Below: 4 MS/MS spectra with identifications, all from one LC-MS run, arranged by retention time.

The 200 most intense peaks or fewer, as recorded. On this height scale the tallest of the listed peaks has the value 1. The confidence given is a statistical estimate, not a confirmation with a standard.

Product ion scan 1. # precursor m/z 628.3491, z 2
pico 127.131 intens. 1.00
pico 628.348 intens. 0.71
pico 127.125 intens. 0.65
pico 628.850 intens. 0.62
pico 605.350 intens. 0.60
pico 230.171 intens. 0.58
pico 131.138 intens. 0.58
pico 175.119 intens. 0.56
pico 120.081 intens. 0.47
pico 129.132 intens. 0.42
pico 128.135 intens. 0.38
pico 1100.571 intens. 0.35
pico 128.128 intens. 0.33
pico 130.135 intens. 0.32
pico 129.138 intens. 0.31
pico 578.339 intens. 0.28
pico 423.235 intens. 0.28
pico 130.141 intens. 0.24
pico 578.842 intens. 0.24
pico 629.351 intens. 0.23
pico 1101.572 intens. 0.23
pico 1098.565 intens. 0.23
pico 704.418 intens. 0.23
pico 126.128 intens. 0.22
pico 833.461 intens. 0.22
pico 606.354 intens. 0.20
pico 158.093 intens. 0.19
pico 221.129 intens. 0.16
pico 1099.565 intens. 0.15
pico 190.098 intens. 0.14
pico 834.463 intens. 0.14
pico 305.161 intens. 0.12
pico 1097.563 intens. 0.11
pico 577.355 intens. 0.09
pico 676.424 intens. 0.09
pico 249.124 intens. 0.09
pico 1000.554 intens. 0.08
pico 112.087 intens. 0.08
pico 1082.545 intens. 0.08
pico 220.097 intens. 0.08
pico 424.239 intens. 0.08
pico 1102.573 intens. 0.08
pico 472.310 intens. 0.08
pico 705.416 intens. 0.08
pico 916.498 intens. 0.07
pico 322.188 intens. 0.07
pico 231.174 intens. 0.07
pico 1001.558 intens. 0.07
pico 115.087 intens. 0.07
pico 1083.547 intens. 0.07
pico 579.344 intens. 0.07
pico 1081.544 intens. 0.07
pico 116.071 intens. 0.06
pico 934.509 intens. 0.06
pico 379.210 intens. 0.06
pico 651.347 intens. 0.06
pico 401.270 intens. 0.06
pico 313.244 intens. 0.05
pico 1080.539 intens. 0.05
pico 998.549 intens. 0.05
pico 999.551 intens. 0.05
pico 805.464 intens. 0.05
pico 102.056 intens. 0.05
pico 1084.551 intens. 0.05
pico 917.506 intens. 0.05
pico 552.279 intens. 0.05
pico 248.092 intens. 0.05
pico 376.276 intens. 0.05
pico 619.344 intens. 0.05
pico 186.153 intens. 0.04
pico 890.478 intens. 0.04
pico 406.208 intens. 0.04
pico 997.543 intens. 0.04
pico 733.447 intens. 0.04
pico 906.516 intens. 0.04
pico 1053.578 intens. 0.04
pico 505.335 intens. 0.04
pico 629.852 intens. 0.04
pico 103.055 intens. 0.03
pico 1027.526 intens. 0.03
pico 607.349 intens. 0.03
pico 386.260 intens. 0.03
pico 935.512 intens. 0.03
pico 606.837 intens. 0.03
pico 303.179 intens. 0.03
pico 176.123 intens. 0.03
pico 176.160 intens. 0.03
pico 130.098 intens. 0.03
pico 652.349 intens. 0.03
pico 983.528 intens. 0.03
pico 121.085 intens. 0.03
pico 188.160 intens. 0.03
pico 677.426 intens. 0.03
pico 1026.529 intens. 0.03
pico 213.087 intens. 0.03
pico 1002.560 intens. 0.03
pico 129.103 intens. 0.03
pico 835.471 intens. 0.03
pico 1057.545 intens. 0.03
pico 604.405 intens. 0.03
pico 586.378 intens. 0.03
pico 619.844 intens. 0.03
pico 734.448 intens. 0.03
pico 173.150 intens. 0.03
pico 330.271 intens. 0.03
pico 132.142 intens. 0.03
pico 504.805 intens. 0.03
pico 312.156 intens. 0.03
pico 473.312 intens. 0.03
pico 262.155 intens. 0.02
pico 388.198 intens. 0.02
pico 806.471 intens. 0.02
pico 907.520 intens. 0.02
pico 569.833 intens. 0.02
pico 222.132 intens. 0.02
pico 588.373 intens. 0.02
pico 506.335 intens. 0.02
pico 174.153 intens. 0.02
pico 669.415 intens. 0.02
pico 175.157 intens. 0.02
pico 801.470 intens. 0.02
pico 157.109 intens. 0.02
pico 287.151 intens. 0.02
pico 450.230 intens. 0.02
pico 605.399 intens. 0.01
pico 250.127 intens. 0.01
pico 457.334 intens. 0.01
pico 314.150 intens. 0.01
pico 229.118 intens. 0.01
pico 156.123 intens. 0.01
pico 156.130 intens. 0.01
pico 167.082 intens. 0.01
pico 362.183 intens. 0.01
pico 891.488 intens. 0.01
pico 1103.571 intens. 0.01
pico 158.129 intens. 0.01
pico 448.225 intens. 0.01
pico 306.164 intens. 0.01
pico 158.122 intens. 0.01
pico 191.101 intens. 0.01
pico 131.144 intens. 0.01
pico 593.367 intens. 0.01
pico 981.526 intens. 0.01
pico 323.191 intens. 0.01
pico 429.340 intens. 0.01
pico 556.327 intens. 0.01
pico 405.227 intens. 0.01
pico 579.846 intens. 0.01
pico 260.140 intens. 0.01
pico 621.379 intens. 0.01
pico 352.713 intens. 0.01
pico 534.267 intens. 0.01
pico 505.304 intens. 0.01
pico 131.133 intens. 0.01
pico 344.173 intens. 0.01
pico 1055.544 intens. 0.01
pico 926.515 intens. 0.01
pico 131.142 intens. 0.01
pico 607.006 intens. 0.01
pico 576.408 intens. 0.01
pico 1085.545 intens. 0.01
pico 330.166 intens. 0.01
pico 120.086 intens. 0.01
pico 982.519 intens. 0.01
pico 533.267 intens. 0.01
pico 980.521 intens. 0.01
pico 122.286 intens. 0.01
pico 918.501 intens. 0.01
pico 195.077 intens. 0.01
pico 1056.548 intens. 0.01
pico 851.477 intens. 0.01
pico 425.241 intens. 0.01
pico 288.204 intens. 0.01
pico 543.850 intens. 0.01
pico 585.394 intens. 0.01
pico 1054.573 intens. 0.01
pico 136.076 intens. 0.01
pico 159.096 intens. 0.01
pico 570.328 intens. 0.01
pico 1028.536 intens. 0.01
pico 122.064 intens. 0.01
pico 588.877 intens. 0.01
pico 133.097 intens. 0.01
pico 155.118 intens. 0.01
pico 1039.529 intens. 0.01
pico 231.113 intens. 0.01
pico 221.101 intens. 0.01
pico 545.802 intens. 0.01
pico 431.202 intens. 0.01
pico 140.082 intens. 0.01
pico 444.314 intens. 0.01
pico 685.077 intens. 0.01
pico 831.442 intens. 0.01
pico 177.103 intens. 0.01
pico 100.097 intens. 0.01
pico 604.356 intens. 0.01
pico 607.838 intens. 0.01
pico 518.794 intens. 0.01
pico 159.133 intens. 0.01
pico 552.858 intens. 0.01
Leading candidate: (tmt)-FK(succ)VETFR
Match confidence: 90%
Molecular formula: C56[13C]4H91N12[15N]O16; Neutral mass: 1254.684 Da
Annotated peaks:
102.056: immonium E
112.087: immonium R-NH3
120.081: immonium F
121.085: immonium F isotope
126.128: tag reporter
127.125: tag reporter
127.131: tag reporter
128.128: tag reporter
128.135: tag reporter
129.132: tag reporter
129.138: tag reporter
130.135: tag reporter
130.141: tag reporter
131.133: tag reporter
131.138: tag reporter
131.142: tag reporter
131.144: tag reporter
132.142: tag reporter isotope
157.109: y1-H2O
158.093: y1-NH3
159.096: y1-NH3 isotope
175.119: y1
176.123: y1 isotope
221.129: internal TF-CO
222.132: internal TF-CO isotope
229.118: internal VE
230.171: tag ion
231.113: internal TF-H2O
231.174: tag ion isotope
249.124: internal TF
250.127: internal TF isotope
305.161: y2-NH3
306.164: y2-NH3 isotope
312.156: internal VET-H2O
322.188: y2
323.191: y2 isotope
330.166: internal VET
405.227: y3-H2O
406.208: y3-NH3
423.235: y3
424.239: y3 isotope
425.241: y3 2nd isotope
534.267: y4-H2O
552.279: y4
577.355: a2
605.350: b2
606.354: b2 isotope
619.344: prec-H2O++
619.844: prec-H2O++ isotope
628.348: prec++
628.850: prec++ isotope
629.351: prec++ 2nd isotope
629.852: prec++ 3rd isotope
651.347: y5
652.349: y5 isotope
676.424: a3
677.426: a3 isotope
704.418: b3
705.416: b3 isotope
805.464: a4
806.471: a4 isotope
833.461: b4
834.463: b4 isotope
835.471: b4 2nd isotope
906.516: a5
907.520: a5 isotope
916.498: b5-H2O
917.506: b5-H2O isotope
934.509: b5
935.512: b5 isotope

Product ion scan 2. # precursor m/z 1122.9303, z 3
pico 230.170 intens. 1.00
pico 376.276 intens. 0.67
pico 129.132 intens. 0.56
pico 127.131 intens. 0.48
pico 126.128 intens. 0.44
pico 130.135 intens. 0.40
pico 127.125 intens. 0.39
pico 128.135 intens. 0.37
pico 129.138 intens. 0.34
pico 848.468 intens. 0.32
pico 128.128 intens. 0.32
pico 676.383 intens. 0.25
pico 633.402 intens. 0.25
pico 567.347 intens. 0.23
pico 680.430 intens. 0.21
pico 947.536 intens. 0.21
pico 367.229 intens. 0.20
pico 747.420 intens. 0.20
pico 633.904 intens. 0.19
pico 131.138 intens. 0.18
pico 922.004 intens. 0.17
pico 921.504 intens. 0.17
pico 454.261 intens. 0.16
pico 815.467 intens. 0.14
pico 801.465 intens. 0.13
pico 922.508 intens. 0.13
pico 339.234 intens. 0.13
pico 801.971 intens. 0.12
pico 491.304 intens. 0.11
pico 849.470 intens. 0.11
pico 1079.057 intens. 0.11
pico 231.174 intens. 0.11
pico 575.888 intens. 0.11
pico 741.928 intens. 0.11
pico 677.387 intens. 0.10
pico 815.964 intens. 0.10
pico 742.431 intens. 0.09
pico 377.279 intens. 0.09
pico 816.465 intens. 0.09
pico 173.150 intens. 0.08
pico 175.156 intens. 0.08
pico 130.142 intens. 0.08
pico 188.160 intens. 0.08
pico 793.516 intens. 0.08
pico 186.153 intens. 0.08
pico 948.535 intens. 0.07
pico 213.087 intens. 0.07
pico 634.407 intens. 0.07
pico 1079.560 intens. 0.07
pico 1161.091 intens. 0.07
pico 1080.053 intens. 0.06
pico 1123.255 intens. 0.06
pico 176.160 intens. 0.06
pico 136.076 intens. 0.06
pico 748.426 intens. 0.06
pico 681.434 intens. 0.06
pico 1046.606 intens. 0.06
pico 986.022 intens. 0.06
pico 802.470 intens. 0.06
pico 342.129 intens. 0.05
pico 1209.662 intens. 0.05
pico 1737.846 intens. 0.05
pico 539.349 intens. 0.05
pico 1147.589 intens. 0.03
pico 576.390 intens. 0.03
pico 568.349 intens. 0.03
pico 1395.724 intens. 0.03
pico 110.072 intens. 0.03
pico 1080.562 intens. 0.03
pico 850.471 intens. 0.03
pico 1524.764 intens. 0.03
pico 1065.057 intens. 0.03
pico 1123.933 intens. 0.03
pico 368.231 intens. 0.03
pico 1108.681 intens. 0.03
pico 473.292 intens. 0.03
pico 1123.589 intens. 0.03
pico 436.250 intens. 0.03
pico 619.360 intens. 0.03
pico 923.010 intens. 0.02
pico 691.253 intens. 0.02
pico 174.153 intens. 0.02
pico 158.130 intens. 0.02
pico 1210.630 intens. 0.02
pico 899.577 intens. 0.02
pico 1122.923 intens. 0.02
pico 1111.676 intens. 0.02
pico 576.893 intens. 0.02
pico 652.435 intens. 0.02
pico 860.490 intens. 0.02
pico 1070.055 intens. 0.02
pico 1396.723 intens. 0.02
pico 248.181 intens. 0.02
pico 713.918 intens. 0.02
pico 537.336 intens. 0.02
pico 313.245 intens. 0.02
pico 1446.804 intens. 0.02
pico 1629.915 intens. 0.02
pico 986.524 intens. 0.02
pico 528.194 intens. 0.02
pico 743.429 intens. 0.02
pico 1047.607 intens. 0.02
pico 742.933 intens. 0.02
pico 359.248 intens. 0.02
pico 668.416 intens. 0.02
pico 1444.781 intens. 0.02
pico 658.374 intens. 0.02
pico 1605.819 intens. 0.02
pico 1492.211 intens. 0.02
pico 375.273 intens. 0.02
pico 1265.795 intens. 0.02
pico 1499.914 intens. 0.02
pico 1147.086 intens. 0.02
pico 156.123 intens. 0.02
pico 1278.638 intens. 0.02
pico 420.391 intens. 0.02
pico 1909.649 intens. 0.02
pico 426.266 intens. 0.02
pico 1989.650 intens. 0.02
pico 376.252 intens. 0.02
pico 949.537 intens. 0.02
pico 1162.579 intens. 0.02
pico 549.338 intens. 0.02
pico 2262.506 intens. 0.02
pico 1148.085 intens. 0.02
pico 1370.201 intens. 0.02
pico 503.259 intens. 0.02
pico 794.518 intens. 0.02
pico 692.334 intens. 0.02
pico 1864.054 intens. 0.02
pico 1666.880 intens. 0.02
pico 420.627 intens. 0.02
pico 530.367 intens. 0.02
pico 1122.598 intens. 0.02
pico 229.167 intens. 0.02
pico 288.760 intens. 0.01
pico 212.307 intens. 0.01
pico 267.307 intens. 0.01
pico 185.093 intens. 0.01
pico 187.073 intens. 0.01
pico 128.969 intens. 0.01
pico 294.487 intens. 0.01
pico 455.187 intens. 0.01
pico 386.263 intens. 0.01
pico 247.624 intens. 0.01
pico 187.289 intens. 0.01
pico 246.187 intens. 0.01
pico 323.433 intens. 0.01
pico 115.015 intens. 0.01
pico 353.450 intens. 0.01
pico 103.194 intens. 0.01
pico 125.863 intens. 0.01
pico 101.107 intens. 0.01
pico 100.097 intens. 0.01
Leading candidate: (tmt)-HSLIIK(tmt)DC(cam)GFPDEGEYVVTAGQDK(tmt) selected as M+1
Match confidence: 99%
Molecular formula: C141[13C]12H240N33[15N]3O46S; Neutral mass: 3365.769 Da (M+1 peak)
Annotated peaks:
110.072: immonium H
126.128: tag reporter
127.125: tag reporter
127.131: tag reporter
128.128: tag reporter
128.135: tag reporter
129.132: tag reporter
129.138: tag reporter
130.135: tag reporter
130.142: tag reporter
131.138: tag reporter
136.076: immonium Y
185.093: internal PD-CO
187.073: internal EG
213.087: internal PD
230.170: tag ion
231.174: tag ion isotope
339.234: a1
342.129: internal PDE
359.248: y1-NH3
367.229: b1
368.231: b1 isotope
376.276: y1
377.279: y1 isotope
426.266: a2
436.250: b2-H2O
454.261: b2
473.292: y2-H2O
491.304: y2
528.194: internal PDEGE
539.349: a3
549.338: b3-H2O
567.347: b3
568.349: b3 isotope
575.888: b6++
576.390: b6++ isotope
576.893: b6++ 2nd isotope
619.360: y3
633.402: b7++
633.904: b7++ isotope
634.407: b7++ 2nd isotope
652.435: a4
658.374: y4-H2O
676.383: y4
677.387: y4 isotope
680.430: b4
681.434: b4 isotope
691.253: internal PDEGEY
741.928: b9++
742.431: b9++ isotope
742.933: b9++ 2nd isotope
743.429: b9++ 3rd isotope
747.420: y5
748.426: y5 isotope
793.516: b5
794.518: b5 isotope
815.467: b10++
815.964: b10++ isotope
816.465: b10++ 2nd isotope
848.468: y6
849.470: y6 isotope
850.471: y6 2nd isotope
921.504: b12++
922.004: b12++ isotope
922.508: b12++ 2nd isotope
923.010: b12++ 3rd isotope
947.536: y7
948.535: y7 isotope
949.537: y7 2nd isotope
986.022: b13++
986.524: b13++ isotope
1046.606: y8
1047.607: y8 isotope
1070.055: b15-H2O++
1079.057: b15++
1079.560: b15++ isotope
1080.053: b15++ 2nd isotope
1080.562: b15++ 3rd isotope
1122.598: prec+++
1122.923: prec+++ isotope
1123.255: prec+++ 2nd isotope
1123.589: prec+++ 3rd isotope
1209.662: y9
1265.795: b7
1395.724: y11
1396.723: y11 isotope
1524.764: y12
1629.915: b10

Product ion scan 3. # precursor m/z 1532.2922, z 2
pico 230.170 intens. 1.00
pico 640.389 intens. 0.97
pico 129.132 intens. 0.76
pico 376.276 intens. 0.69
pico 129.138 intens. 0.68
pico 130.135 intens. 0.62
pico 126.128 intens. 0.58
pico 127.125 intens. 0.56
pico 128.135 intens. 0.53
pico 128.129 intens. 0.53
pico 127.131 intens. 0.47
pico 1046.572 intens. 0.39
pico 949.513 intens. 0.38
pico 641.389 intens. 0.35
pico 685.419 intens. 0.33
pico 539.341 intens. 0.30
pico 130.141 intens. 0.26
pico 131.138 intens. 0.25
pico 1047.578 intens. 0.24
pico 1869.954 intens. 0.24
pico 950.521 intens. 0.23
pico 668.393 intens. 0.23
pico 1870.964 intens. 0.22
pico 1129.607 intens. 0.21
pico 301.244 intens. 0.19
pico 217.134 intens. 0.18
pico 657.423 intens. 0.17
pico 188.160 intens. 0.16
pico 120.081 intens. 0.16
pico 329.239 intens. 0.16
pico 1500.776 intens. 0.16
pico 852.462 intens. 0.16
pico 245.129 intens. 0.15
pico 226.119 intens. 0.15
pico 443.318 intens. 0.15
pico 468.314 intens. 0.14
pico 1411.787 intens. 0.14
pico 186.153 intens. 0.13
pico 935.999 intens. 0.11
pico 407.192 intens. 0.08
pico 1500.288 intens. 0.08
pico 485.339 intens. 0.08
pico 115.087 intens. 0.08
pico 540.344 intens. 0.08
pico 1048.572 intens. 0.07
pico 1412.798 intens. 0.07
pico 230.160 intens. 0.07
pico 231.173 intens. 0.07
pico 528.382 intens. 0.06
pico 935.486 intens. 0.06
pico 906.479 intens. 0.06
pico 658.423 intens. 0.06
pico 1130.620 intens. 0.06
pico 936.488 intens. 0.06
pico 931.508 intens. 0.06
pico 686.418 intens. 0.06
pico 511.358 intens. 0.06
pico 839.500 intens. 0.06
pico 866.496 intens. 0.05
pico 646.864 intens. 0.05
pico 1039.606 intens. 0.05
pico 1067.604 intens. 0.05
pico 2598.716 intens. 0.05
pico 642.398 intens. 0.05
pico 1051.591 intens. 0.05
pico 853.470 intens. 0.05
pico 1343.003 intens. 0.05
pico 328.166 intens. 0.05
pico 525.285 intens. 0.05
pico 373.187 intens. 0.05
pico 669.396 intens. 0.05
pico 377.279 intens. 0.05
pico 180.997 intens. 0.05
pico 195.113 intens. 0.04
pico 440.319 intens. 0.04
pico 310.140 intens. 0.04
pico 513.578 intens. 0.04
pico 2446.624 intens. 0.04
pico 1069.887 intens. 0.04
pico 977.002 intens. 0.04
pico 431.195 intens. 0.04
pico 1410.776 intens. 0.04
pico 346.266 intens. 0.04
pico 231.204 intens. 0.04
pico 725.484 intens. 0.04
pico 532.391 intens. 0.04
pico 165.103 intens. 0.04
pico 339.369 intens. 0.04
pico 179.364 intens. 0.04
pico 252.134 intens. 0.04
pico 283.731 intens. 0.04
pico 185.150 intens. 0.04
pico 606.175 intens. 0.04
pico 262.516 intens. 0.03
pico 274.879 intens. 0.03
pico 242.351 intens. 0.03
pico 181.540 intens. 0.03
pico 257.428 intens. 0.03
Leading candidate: (tmt)-VRAEPTPSPQFPFADM(ox)PPPDTYK(tmt) selected as M+1
Match confidence: 99%
Molecular formula: C135[13C]8H214N30[15N]2O40S; Neutral mass: 3062.570 Da (M+1 peak)
Annotated peaks:
120.081: immonium F
126.128: tag reporter
127.125: tag reporter
127.131: tag reporter
128.129: tag reporter
128.135: tag reporter
129.132: tag reporter
129.138: tag reporter
130.135: tag reporter
130.141: tag reporter
131.138: tag reporter
195.113: internal PP
217.134: internal FP-CO
226.119: internal PQ
230.170: tag ion
231.173: tag ion isotope
245.129: internal FP
301.244: a1
310.140: internal PPD
329.239: b1
373.187: internal PQF
376.276: y1
377.279: y1 isotope
407.192: internal PPPD
431.195: internal PFAD
468.314: b2-NH3
485.339: b2
528.382: a3
539.341: y2
540.344: y2 isotope
640.389: y3
641.389: y3 isotope
642.398: y3 2nd isotope
657.423: a4
658.423: a4 isotope
668.393: b4-NH3
669.396: b4-NH3 isotope
685.419: b4
686.418: b4 isotope
852.462: y5
853.470: y5 isotope
866.496: b6-NH3
931.508: y6-H2O
935.486: b15++
949.513: y6
950.521: y6 isotope
1039.606: a8
1046.572: y7
1047.578: y7 isotope
1048.572: y7 2nd isotope
1067.604: b8
1129.607: y8-CH4SO
1130.620: y8-CH4SO isotope
1869.954: b15
1870.964: b15 isotope

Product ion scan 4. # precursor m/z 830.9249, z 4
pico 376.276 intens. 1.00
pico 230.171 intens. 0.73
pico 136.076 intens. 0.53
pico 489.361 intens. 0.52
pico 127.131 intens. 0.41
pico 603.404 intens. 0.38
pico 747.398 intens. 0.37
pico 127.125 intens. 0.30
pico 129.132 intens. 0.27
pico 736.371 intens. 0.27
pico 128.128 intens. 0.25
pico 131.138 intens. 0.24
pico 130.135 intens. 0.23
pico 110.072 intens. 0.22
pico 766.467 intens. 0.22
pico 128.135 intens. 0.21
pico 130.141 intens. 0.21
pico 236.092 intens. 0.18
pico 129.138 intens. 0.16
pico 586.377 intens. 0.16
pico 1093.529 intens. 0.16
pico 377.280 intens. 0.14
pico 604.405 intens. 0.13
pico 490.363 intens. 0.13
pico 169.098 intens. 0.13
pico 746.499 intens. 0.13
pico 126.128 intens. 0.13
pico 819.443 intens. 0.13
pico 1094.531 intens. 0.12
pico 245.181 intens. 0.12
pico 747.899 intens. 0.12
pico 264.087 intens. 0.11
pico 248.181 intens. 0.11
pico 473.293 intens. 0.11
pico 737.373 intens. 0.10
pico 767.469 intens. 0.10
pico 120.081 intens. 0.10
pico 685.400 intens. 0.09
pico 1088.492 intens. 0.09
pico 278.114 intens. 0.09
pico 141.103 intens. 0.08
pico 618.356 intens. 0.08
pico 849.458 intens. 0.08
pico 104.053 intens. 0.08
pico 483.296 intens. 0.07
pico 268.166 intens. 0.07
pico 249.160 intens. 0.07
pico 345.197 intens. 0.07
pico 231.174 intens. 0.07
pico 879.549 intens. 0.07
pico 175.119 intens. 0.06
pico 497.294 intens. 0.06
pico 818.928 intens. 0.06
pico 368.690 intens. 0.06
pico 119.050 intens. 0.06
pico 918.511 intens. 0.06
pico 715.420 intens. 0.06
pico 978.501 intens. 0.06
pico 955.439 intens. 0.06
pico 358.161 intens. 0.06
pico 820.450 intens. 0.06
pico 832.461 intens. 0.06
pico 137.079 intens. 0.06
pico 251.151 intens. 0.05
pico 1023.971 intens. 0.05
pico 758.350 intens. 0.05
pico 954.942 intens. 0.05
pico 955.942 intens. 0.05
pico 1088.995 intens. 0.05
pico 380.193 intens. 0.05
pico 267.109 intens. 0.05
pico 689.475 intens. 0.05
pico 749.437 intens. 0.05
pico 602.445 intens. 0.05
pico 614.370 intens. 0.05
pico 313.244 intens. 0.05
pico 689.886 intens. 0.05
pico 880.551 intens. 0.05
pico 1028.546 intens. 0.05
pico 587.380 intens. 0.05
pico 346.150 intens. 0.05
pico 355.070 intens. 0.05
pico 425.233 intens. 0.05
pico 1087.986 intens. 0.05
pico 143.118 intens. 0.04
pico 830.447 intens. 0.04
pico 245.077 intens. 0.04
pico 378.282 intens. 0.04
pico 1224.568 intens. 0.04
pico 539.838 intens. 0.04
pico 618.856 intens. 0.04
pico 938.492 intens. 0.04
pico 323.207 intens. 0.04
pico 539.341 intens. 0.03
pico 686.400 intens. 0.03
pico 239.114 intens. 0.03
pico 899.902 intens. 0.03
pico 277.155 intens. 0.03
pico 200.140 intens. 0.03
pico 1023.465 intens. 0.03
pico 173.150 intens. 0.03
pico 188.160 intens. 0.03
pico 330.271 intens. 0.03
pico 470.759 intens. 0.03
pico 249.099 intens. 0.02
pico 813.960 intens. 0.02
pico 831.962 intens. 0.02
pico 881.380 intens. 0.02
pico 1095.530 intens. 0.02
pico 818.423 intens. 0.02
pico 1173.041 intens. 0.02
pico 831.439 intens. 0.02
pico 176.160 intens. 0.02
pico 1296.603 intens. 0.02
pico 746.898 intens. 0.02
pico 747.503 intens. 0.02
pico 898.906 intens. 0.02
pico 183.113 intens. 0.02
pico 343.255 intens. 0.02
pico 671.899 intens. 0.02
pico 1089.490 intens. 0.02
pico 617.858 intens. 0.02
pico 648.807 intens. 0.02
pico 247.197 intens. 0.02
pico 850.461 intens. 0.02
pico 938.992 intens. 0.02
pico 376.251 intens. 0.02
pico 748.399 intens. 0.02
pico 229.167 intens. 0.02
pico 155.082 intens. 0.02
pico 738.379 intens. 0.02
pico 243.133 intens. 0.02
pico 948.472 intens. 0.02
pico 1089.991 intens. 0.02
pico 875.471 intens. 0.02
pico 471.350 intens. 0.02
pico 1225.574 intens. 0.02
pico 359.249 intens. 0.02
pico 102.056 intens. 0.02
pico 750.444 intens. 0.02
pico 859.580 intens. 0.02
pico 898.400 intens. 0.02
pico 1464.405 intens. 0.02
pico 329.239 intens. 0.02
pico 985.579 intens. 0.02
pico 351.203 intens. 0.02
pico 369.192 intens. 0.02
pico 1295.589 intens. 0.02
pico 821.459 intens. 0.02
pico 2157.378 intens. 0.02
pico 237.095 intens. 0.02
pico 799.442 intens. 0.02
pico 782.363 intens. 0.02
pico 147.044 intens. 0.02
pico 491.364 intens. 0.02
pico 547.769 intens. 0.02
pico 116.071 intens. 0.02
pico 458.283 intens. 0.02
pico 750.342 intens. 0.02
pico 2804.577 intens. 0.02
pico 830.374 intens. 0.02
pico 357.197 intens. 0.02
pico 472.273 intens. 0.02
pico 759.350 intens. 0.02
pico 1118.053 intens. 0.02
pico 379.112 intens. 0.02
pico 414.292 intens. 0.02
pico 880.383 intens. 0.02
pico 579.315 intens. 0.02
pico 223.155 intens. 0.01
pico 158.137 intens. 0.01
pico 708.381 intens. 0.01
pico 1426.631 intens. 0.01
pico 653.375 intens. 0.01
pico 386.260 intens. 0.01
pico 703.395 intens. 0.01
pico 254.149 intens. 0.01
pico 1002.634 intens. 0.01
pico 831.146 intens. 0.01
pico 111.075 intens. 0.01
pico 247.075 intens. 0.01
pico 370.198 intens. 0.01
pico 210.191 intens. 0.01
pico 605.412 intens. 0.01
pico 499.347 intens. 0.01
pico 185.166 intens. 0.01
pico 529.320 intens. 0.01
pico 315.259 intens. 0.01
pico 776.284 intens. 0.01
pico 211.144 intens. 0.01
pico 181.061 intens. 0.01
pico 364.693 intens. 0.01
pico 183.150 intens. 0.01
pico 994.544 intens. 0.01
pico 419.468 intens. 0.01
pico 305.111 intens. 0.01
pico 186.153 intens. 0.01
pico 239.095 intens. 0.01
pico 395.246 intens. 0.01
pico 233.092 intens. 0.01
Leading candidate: (tmt)-YDK(succ)IEDMAMMTHLHEPAVLYNLK(tmt)
Match confidence: 90%
Molecular formula: C143[13C]8H236N32[15N]2O43S3; Neutral mass: 3319.670 Da
Annotated peaks:
102.056: immonium E
104.053: immonium M
110.072: immonium H
111.075: immonium H isotope
126.128: tag reporter
127.125: tag reporter
127.131: tag reporter
128.128: tag reporter
128.135: tag reporter
129.132: tag reporter
129.138: tag reporter
130.135: tag reporter
130.141: tag reporter
131.138: tag reporter
136.076: immonium Y
137.079: immonium Y isotope
141.103: internal PA-CO
169.098: internal PA
223.155: internal HL-CO
230.171: tag ion
231.174: tag ion isotope
239.114: internal TH
243.133: internal IE
245.077: internal ED
245.181: y2++
247.075: internal DM
249.099: internal HE-H2O
249.160: internal LY-CO
251.151: internal HL
267.109: internal HE
268.166: internal PAV
277.155: internal LY
278.114: internal YN
358.161: internal IED
359.249: y1-NH3
368.690: b3++
369.192: b3++ isotope
376.276: y1
377.280: y1 isotope
378.282: y1 2nd isotope
380.193: internal LHE
425.233: b4++
471.350: y2-H2O
489.361: y2
490.363: y2 isotope
491.364: y2 2nd isotope
586.377: y3-NH3
587.380: y3-NH3 isotope
603.404: y3
604.405: y3 isotope
605.412: y3 2nd isotope
708.381: a3
736.371: b3
737.373: b3 isotope
738.379: b3 2nd isotope
749.437: y4-NH3
750.444: y4-NH3 isotope
766.467: y4
767.469: y4 isotope
821.459: a4
849.458: b4
850.461: b4 isotope
879.549: y5
880.551: y5 isotope
898.400: b12++
898.906: b12++ isotope
954.942: b13++
955.439: b13++ isotope
955.942: b13++ 2nd isotope
978.501: b5
1023.465: b14++
1023.971: b14++ isotope
1087.986: b15++
1088.492: b15++ isotope
1088.995: b15++ 2nd isotope
1089.490: b15++ 3rd isotope
1093.529: b6
1094.531: b6 isotope
1095.530: b6 2nd isotope
1224.568: b7
1225.574: b7 isotope
1426.631: b9

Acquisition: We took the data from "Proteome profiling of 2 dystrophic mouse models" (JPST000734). The sample derives from Mus musculus. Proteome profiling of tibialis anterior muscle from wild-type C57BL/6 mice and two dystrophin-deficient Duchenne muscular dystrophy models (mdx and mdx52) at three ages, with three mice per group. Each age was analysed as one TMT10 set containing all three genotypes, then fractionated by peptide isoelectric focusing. The sample: strain: C57BL/6 background; material: tibialis anterior muscle; health: mixed: healthy and Duchenne muscular dystrophy models; time: 16 weeks of age; multiplexed genotypes: wild type, mdx, mdx52 (3 mice each); fraction: IEF fraction 50. Enzymatic digestion was performed using trypsin. Mass spectrometer Q Exactive, fragmentation HCD.